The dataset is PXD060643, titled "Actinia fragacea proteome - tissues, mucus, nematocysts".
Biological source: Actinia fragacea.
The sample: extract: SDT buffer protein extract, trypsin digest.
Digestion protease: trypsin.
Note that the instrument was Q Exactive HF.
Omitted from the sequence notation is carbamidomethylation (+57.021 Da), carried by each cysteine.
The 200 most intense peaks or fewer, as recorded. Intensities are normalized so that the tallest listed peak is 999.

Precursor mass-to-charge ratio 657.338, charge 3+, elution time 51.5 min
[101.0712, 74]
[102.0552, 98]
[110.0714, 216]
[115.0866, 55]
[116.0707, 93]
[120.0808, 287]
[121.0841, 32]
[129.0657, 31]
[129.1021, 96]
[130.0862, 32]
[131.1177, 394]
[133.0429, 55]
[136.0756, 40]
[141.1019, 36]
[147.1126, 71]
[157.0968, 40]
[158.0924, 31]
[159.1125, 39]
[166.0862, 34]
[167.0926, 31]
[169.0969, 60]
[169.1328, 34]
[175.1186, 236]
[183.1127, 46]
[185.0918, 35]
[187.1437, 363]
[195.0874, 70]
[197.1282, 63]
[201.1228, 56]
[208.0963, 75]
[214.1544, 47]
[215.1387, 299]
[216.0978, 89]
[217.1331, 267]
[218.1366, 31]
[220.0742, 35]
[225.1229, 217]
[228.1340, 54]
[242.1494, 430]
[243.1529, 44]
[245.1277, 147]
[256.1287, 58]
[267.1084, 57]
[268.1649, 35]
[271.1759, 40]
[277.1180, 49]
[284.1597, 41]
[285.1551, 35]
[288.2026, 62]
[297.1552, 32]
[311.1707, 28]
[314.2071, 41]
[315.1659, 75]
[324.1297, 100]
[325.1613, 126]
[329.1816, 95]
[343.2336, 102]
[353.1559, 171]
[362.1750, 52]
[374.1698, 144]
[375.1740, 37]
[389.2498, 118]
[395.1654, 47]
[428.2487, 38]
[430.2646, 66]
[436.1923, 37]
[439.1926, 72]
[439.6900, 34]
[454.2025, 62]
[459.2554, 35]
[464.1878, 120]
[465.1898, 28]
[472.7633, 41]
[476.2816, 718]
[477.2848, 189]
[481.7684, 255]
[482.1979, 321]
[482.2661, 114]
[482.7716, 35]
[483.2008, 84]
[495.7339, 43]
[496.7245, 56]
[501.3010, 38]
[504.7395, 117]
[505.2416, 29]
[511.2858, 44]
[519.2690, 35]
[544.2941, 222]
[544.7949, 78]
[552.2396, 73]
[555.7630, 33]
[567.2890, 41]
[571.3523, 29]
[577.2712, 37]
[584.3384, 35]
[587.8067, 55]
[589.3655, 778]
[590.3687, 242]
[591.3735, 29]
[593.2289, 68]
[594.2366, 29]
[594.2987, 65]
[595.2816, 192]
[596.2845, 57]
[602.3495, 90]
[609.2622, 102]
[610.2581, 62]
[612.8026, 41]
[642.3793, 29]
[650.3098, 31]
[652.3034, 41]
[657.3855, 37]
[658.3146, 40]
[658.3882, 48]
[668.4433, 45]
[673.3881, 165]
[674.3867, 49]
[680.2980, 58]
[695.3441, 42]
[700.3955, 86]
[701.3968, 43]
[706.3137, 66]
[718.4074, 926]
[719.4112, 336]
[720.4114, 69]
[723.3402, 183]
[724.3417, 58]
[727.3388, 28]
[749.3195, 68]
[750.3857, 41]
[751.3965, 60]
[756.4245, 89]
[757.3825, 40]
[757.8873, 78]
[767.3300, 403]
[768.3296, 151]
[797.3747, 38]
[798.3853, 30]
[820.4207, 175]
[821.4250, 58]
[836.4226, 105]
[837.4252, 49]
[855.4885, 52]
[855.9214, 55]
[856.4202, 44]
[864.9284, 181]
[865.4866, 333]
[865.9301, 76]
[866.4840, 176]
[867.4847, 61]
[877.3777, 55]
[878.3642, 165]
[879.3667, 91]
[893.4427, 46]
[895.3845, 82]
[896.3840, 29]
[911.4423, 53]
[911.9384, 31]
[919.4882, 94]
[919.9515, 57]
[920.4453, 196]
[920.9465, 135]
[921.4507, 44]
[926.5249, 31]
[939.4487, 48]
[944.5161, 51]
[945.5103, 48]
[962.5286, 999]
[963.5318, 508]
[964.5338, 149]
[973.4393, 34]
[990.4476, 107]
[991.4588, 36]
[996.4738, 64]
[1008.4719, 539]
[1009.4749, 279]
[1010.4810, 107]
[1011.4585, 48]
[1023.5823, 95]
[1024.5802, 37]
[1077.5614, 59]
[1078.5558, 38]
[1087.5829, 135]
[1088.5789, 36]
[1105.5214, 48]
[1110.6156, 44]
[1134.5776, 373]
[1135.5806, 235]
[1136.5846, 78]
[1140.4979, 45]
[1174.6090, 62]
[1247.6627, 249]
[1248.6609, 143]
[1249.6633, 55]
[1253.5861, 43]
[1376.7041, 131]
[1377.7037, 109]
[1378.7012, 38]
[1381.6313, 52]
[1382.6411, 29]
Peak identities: 962.5286 (y8) | 718.4074 (y6) | 589.3655 (y5) | 476.2816 (y4) | 1008.4719 (b10) | 963.5318 (y8 M+1) | 242.1494 (b2) | 1134.5776 (y10) | 187.1437 (internal-TI-CO) | 719.4112 (y6 M+1) | 215.1387 (internal-TI) | 120.0808 (F immonium) | 1009.4749 (b10 M+1) | 217.1331 (internal-PF-CO) | 481.7684 (y8++) | 1247.6627 (y11) | 590.3687 (y5 M+1) | 175.1186 (y1) | 1135.5806 (y10 M+1) | 225.1229 (b2-NH3) | 110.0714 (H immonium) | 920.4453 (y17-NH3++) | 477.2848 (y4 M+1) | 723.3402 (b7) | 864.9284 (y16++) | 353.1559 (internal-AAGH[Oxidation]) | 964.5338 (y8 M+2) | 245.1277 (internal-PF) | 374.1698 (internal-PFE) | 1248.6609 (y11 M+1) | 920.9465 (y17-NH3++ M+1) | 1376.7041 (y12) | 389.2498 (y3) | 504.7395 (b10++) | 482.2661 (y8++ M+1) | 1377.7037 (y12 M+1) | 1010.4810 (b10 M+2) | 836.4226 (b8) | 102.0552 (E immonium) | 700.3955 (y6-H2O) | 1136.5846 (y10 M+2) | 101.0712 (Q immonium) | 720.4114 (y6 M+2) | 706.3137 (b7-NH3) | 594.2987 (b6) | 197.1282 (internal-TI-H2O) | 288.2026 (y2) | 1077.5614 (y9) | 724.3417 (b7 M+1) | 919.9515 (y17-H2O++) | 201.1228 (internal-IS) | 855.9214 (y16-H2O++) | 1249.6633 (y11 M+2) | 1381.6313 (b13) | 362.1750 (b7++) | 944.5161 (y8-H2O) | 277.1180 (internal-FE) | 837.4252 (b8 M+1) | 1105.5214 (b11) | 214.1544 (a2) | 183.1127 (internal-IS-H2O) | 893.4427 (b9) | 243.1529 (b2 M+1) | 856.4202 (y16-H2O++ M+1) | 921.4507 (y17-NH3++ M+2) | 495.7339 (b10-H2O++) | 701.3968 (y6-H2O M+1) | 695.3441 (a7) | 472.7633 (y8-H2O++) | 271.1759 (y2-NH3) | 1378.7012 (y12 M+2) | 1078.5558 (y9 M+1) | 375.1740 (internal-PFE M+1) | 577.2712 (b6-NH3) | 459.2554 (y4-NH3) | 482.7716 (y8++ M+2) | 121.0841 (F immonium M+1) | 218.1366 (internal-PF-CO M+1) | 129.0657 (internal-AG) | 158.0924 (y1-NH3) | 591.3735 (y5 M+2) | 571.3523 (y5-H2O) | 1382.6411 (b13 M+1) | 505.2416 (b10++ M+1)
Proposed peptide: IQAAGH[Oxidation]EIGDPFEISTIR
Posterior probability: 0.60
Measured neutral mass: 1968.992 Da